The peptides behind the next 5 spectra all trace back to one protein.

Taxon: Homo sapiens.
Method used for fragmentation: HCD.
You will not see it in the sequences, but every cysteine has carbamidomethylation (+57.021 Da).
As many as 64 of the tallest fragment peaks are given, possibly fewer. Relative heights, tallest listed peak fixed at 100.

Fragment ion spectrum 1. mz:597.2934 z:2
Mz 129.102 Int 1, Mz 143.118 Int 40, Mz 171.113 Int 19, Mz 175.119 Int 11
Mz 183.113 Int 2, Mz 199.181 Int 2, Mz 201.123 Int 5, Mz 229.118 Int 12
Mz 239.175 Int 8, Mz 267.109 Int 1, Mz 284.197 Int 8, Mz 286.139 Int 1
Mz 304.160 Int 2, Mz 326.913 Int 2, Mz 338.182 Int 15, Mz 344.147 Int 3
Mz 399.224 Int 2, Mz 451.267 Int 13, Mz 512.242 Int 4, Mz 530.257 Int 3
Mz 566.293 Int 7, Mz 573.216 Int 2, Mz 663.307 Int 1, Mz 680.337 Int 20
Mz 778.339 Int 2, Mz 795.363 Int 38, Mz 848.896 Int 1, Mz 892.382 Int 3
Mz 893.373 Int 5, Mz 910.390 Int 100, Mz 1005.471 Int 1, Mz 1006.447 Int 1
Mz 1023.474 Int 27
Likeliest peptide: GLIDDNDLYR
Assignment confidence: 0.99
Other contenders: -
Peak identities: 175.119: y1; 338.182: y2; 451.267: y3; 566.293: y4; 680.337: y5; 795.363: y6; 910.390: y7; 1023.474: y8; 512.242: y8²⁺; 171.113: b2; 284.197: b3; 399.224: b4; 663.307: y5-NH3; 778.339: y6-NH3; 892.382: y7-H2O; 1005.471: y8-H2O; 1006.447: y8-NH3; 143.118: a2; 201.123: internal ID-CO; 229.118: internal ID; 344.147: internal IDD

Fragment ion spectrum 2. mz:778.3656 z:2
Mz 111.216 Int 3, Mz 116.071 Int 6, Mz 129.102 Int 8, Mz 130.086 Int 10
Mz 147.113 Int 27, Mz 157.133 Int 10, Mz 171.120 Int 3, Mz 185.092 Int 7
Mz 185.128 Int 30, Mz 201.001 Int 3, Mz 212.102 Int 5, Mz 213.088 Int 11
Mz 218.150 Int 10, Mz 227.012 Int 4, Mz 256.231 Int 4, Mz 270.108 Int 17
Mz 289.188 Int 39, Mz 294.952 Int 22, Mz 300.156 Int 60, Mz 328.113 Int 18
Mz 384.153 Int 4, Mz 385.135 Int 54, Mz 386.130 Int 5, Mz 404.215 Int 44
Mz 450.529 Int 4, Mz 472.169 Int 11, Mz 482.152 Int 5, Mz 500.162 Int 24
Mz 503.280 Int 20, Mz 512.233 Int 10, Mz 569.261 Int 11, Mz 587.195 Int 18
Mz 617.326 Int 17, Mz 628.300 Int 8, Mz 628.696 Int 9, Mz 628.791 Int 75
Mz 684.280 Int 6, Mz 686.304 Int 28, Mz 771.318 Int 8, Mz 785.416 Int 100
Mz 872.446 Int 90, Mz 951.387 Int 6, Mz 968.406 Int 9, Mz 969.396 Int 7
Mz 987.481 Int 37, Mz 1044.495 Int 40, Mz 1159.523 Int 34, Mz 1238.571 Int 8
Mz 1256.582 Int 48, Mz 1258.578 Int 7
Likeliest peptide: LADPN[Deamidated]GDSPANVDAAK
Assignment confidence: 0.99
Other contenders: -
Peak identities: 147.113: y1; 218.150: y2; 289.188: y3; 404.215: y4; 503.280: y5; 617.326: y6; 785.416: y8; 872.446: y9; 987.481: y10; 1044.495: y11; 1159.523: y12; 1256.582: y13; 628.791: y13²⁺; 686.304: y14²⁺; 185.128: b2; 300.156: b3; 512.233: b5; 569.261: b6; 684.280: b7; 771.318: b8; 129.102: y1-H2O; 130.086: y1-NH3; 1238.571: y13-H2O; 157.133: a2; 185.092: internal SP; 213.088: internal DP; 270.108: internal PN[Deamidated]G; 328.113: internal DPN[Deamidated]; 385.135: internal DPN[Deamidated]G; 472.169: internal PN[Deamidated]GDS

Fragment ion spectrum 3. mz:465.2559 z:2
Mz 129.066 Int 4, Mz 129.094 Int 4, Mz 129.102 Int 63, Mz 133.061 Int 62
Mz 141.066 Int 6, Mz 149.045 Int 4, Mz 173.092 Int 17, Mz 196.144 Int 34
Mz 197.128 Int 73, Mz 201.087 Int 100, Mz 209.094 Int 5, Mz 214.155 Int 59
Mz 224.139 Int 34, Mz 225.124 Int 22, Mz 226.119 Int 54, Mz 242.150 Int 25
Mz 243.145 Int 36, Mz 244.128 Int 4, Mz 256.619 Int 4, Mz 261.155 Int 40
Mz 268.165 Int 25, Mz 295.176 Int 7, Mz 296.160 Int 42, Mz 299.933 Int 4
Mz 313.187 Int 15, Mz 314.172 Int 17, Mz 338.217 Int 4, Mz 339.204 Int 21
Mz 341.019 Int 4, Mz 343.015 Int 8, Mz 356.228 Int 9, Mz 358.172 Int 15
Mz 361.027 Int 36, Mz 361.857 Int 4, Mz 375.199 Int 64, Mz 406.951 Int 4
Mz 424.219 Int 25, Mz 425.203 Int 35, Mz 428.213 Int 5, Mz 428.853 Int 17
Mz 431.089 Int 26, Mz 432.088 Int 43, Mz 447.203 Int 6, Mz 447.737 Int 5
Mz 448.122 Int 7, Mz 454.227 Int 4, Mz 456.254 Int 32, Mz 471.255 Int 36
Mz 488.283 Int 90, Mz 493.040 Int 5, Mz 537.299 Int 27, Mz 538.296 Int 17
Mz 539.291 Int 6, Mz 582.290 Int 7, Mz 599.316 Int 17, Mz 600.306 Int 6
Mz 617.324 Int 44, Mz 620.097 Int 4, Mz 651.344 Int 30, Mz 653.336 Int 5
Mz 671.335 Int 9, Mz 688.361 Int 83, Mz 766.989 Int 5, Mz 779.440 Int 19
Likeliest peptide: QLAELNKN
Assignment confidence: 0.99
Other contenders: -
Peak identities: 133.061: y1; 261.155: y2; 375.199: y3; 488.283: y4; 617.324: y5; 688.361: y6; 242.150: b2; 313.187: b3; 243.145: y2-H2O; 244.128: y2-NH3; 358.172: y3-NH3; 471.255: y4-NH3; 599.316: y5-H2O; 671.335: y6-NH3; 224.139: b2-H2O; 225.124: b2-NH3; 295.176: b3-H2O; 296.160: b3-NH3; 424.219: b4-H2O; 425.203: b4-NH3; 537.299: b5-H2O; 651.344: b6-H2O; 779.440: b7-H2O; 214.155: a2; 456.254: prec-H2O²⁺; 173.092: internal AE-CO; 201.087: internal AE; 314.172: internal LAE; 356.228: internal LNK; 428.213: internal AELN

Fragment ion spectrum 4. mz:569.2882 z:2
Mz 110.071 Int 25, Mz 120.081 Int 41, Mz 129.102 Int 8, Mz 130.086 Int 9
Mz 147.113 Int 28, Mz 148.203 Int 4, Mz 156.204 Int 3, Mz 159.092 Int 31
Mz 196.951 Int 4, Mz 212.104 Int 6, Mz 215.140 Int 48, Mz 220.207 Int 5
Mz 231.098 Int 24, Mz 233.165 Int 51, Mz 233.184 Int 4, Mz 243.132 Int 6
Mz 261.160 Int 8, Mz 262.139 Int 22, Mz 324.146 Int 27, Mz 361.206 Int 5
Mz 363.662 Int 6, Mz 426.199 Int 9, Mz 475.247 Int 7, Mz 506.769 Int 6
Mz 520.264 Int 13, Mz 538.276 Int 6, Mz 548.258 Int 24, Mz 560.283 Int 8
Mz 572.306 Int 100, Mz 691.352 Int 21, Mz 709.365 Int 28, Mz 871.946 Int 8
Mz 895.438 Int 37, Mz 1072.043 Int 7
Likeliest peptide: EIWHPNVDK
Assignment confidence: 0.99
Other contenders: -
Peak identities: 147.113: y1; 262.139: y2; 361.206: y3; 475.247: y4; 572.306: y5; 709.365: y6; 895.438: y7; 243.132: b2; 129.102: y1-H2O; 130.086: y1-NH3; 691.352: y6-H2O; 548.258: b4-H2O; 215.140: a2; 560.283: prec-H2O²⁺; 212.104: internal PN; 324.146: internal WH; 426.199: internal PNVD; 110.071: imm. H; 159.092: imm. W

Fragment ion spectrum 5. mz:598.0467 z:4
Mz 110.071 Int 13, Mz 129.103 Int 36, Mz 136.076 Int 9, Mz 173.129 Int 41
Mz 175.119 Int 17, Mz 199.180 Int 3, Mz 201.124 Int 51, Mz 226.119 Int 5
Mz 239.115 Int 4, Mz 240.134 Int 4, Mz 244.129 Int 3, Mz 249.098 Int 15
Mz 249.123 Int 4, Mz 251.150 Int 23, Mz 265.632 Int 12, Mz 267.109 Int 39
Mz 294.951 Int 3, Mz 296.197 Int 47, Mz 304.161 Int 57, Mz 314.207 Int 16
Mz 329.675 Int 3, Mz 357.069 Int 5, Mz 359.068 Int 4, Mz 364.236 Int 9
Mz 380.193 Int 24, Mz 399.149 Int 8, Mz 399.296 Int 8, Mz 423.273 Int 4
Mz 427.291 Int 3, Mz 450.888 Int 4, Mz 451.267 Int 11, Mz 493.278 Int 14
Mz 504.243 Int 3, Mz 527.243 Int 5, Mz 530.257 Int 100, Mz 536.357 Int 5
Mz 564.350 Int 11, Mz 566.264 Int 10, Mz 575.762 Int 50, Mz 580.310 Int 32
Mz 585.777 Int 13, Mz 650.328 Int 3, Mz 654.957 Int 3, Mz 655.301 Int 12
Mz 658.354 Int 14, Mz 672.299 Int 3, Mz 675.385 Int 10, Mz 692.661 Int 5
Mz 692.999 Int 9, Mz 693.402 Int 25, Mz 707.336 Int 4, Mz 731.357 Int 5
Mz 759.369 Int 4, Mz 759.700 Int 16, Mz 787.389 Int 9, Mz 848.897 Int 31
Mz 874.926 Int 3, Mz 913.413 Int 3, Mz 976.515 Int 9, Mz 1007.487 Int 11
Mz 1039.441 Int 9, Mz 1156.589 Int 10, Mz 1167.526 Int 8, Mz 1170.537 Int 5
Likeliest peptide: ISILHEPGEDKYGYEKPEER
Assignment confidence: 0.99
Other contenders: -
Peak identities: 175.119: y1; 304.161: y2; 530.257: y4; 265.632: y4²⁺; 658.354: y5; 329.675: y5²⁺; 787.389: y6; 1007.487: y8; 504.243: y8²⁺; 1170.537: y9; 585.777: y9²⁺; 707.336: y11²⁺; 848.897: y14²⁺; 566.264: y14³⁺; 913.413: y15²⁺; 654.957: y16³⁺; 692.661: y17³⁺; 759.369: y19³⁺; 201.124: b2; 314.207: b3; 427.291: b4; 564.350: b5; 693.402: b6; 976.515: b9; 296.197: b3-H2O; 675.385: b6-H2O; 173.129: a2; 399.296: a4; 536.357: a5; 239.115: internal HE-CO; 244.129: internal DK; 249.098: internal HE-H2O; 251.150: internal LH; 267.109: internal HE; 364.236: internal ILH; 380.193: internal LHE; 399.149: internal PGED; 451.267: internal SILH; 493.278: internal ILHE; 527.243: internal PGEDK; 110.071: imm. H; 136.076: imm. Y; 692.999: y17³⁺ 13C

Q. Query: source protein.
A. Ubiquitin-conjugating enzyme E2 G1 (UBE2G1, P62253).

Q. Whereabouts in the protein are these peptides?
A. QLAELNKN (13-20), GLIDDNDLYR (28-37), EIWHPNVDK (77-85), ISILHEPGEDKYGYEKPEER (91-110), LADPNGDSPANVDAAK (128-143).

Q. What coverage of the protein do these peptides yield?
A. Coverage: 63 of 170 residues, 37%.